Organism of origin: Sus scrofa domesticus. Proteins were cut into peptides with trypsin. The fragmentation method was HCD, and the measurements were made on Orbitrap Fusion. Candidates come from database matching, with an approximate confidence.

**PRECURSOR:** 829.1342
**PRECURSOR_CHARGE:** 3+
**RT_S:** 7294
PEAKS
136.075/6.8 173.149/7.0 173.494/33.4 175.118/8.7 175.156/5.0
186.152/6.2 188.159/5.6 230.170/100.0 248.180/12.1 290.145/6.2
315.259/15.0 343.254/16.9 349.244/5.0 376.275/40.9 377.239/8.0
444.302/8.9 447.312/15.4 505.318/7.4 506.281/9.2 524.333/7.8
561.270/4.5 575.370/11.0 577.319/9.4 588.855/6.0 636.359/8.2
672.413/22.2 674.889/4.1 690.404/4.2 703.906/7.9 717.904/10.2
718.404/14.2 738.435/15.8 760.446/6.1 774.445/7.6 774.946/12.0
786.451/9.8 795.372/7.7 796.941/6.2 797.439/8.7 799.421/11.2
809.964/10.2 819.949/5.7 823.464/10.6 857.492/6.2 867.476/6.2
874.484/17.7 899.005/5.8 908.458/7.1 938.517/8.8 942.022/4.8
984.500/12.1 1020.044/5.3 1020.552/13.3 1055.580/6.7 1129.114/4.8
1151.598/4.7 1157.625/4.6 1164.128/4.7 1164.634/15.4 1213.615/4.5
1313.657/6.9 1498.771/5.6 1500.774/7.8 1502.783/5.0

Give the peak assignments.
y1 at 376.275, y2 at 447.312, y3 at 575.370, y4 at 738.435, y5 at 867.476, y6 at 938.517, b1 at 377.239, b2 at 506.281, b3 at 577.319, b4 at 690.404, b5^2 at 524.333, b6^2 at 588.855, b10^2 at 717.904, b11^2 at 774.445, b12^2 at 809.964, b13^2 at 874.484, b15^2 at 1020.044, a1 at 349.244, precursor-17^3 at 823.464, imm(Y) at 136.075, whole tag at 230.170, b10^2 iso1 at 718.404, b11^2 iso1 at 774.946

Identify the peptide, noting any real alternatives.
{"[TMT6plex]-FEALK[TMT6plex]EGGGSLAEYQAK[TMT6plex]": "99%"}

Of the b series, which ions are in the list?
b1, b2, b3, b4, b5, b6, b10, b11, b12, b13 and b15.